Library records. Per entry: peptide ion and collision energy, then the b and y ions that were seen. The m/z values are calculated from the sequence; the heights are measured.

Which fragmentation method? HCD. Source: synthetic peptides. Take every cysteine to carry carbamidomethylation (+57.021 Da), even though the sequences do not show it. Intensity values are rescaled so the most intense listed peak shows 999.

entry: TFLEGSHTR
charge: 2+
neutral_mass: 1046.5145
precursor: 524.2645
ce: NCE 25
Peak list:
	add_peak(175.119, 318) (y1+)
	add_peak(249.123, 879) (b2+)
	add_peak(362.207, 350) (b3+)
	add_peak(400.206, 657) (y7++)
	add_peak(473.741, 278) (y8++)
	add_peak(491.250, 117) (b4+)
	add_peak(557.279, 639) (y5+)
	add_peak(686.322, 649) (y6+)
	add_peak(799.406, 999) (y7+)

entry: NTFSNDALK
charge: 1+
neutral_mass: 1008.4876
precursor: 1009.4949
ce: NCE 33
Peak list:
	add_peak(147.113, 200) (y1+)
	add_peak(216.098, 500) (b2+)
	add_peak(260.197, 163) (y2+)
	add_peak(331.234, 687) (y3+)
	add_peak(363.166, 353) (b3+)
	add_peak(446.261, 639) (y4+)
	add_peak(560.304, 527) (y5+)
	add_peak(647.336, 999) (y6+)
	add_peak(679.268, 464) (b6+)
	add_peak(750.305, 314) (b7+)
	add_peak(794.404, 781) (y7+)
	add_peak(895.452, 237) (y8+)

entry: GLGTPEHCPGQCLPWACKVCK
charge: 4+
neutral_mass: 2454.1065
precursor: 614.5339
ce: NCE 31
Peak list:
	add_peak(147.113, 209) (y1+)
	add_peak(171.113, 474) (b2+)
	add_peak(228.134, 139) (b3+)
	add_peak(307.143, 173) (y2+)
	add_peak(329.182, 135) (b4+)
	add_peak(347.672, 30) (y5++)
	add_peak(383.191, 31) (y6++)
	add_peak(406.212, 77) (y3+)
	add_peak(476.231, 62) (y7++)
	add_peak(503.724, 26) (b10++)
	add_peak(524.757, 671) (y8++)
	add_peak(534.307, 76) (y4+)
	add_peak(567.753, 80) (b11++)
	add_peak(581.299, 100) (y9++)
	add_peak(634.286, 27) (y15+++)
	add_peak(661.314, 67) (y10++)
	add_peak(677.300, 31) (y16+++)
	add_peak(692.336, 42) (b7+)
	add_peak(694.337, 201) (y5+)
	add_peak(709.651, 162) (y17+++)
	add_peak(725.344, 79) (y11++)
	add_peak(743.334, 64) (y18+++)
	add_peak(753.854, 52) (y12++)
	add_peak(762.341, 57) (y19+++)
	add_peak(765.375, 350) (y6+)
	add_peak(802.381, 177) (y13++)
	add_peak(882.396, 124) (y14++)
	add_peak(950.926, 28) (y15++)
	add_peak(951.454, 261) (y7+)
	add_peak(1048.507, 999) (y8+)
	add_peak(1063.973, 34) (y17++)
	add_peak(1161.591, 45) (y9+)

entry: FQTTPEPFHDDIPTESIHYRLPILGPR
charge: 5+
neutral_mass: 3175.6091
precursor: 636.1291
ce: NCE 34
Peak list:
	add_peak(165.100, 719) (y3++)
	add_peak(272.172, 13) (y2+)
	add_peak(276.134, 532) (b2+)
	add_peak(326.711, 8) (y6++)
	add_peak(329.193, 54) (y3+)
	add_peak(377.182, 67) (b3+)
	add_peak(407.912, 112) (y10+++)
	add_peak(442.277, 71) (y4+)
	add_peak(445.607, 14) (y11+++)
	add_peak(461.303, 20) (y8++)
	add_peak(474.617, 49) (y12+++)
	add_peak(478.230, 10) (b4+)
	add_peak(517.632, 15) (y13+++)
	add_peak(542.835, 148) (y9++)
	add_peak(551.314, 14) (y14+++)
	add_peak(555.361, 10) (y5+)
	add_peak(583.665, 408) (y15+++)
	add_peak(611.364, 333) (y10++)
	add_peak(621.360, 13) (y16+++)
	add_peak(652.414, 53) (y6+)
	add_peak(667.906, 79) (y11++)
	add_peak(698.325, 22) (b18+++)
	add_peak(711.422, 254) (y12++)
	add_peak(743.731, 225) (y19+++)
	add_peak(765.498, 24) (y7+)
	add_peak(775.944, 218) (y13++)
	add_peak(792.753, 45) (y20+++)
	add_peak(825.104, 327) (y21+++)
	add_peak(826.468, 331) (y14++)
	add_peak(842.408, 8) (b21+++)
	add_peak(868.119, 14) (y22+++)
	add_peak(874.994, 999) (y15++)
	add_peak(900.470, 140) (y23+++)
	add_peak(931.536, 106) (y16++)
	add_peak(934.152, 10) (y24+++)
	add_peak(989.049, 98) (y17++)
	add_peak(1046.563, 162) (y18++)
	add_peak(1115.092, 78) (y19++)
	add_peak(1188.627, 17) (y20++)
	add_peak(1237.153, 39) (y21++)